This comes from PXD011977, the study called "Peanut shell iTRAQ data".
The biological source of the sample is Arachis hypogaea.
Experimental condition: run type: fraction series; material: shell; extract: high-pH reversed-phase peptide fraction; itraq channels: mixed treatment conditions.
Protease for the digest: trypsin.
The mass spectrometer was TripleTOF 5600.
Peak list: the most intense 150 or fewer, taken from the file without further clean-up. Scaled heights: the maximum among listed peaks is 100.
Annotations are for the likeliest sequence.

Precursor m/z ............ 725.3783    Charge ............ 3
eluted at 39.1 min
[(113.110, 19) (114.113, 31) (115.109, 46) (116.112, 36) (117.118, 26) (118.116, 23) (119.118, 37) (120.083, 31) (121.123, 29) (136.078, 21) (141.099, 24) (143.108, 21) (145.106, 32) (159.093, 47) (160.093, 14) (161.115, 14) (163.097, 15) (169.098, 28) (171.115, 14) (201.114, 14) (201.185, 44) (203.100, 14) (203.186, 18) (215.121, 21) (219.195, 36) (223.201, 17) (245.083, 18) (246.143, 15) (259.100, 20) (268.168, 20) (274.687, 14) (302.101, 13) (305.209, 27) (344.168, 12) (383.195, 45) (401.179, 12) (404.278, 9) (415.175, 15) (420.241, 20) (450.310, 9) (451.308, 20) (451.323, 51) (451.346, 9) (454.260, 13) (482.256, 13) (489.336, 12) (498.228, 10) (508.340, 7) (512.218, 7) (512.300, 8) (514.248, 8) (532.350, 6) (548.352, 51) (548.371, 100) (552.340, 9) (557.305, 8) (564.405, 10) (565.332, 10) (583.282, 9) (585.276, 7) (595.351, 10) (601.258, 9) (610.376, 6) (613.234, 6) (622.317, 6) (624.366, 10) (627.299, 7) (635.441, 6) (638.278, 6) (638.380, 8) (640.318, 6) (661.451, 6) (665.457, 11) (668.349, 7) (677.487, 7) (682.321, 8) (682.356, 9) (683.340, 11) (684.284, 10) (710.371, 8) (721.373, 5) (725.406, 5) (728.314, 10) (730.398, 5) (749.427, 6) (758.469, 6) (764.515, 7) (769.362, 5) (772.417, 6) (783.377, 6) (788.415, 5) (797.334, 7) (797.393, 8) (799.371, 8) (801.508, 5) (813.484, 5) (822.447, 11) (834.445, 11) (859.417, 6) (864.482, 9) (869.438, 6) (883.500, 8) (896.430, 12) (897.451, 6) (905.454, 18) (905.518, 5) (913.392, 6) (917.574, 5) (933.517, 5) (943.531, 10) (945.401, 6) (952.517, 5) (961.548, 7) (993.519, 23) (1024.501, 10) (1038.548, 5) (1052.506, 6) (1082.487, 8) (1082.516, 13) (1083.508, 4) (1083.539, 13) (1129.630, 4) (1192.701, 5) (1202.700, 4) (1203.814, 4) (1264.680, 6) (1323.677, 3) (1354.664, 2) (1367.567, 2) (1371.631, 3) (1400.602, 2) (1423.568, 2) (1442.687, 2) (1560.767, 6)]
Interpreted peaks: 451.323 is y1 +K[iTRAQ8plex], 548.371 is y2 +P, 274.687 is y2^2+, 661.451 is y3 +L, 961.548 is y6 +ADN, 171.115 is b2 +IG, 415.175 is b4 +ED, 583.282 is b6 +PA, 896.430 is b9 +VDV, 1082.516 is b10 +W, 758.469 is y4-NH3, 943.531 is y6-H2O, 993.519 is y15-H2O^2+, 401.179 is DVW internal, 482.256 is PAVDV internal, 159.093 is immonium W, 305.209 is whole tag, 113.110 is reporter, 114.113 is reporter, 115.109 is reporter, 116.112 is reporter, 117.118 is reporter, 118.116 is reporter, 119.118 is reporter
Call: IGEDPAVDVWMADNLPK[iTRAQ8plex] (99%)
Elemental formula: C90[13C]7H152N23[15N]O30S | Precursor error: +4.5 ppm | Share of listed intensity explained: 33% | Cleavages seen: 9 of 16 | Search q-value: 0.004 | From protein: Xaa-Pro aminopeptidase P (Ahy_B05g079414, A0A444Z9S5) | Species: Arachis hypogaea | Neutral mass: 2173.113 Da | Stretches of unproven order: I1-G2, E3-D4, P5-A6, V7-V9, A12-N14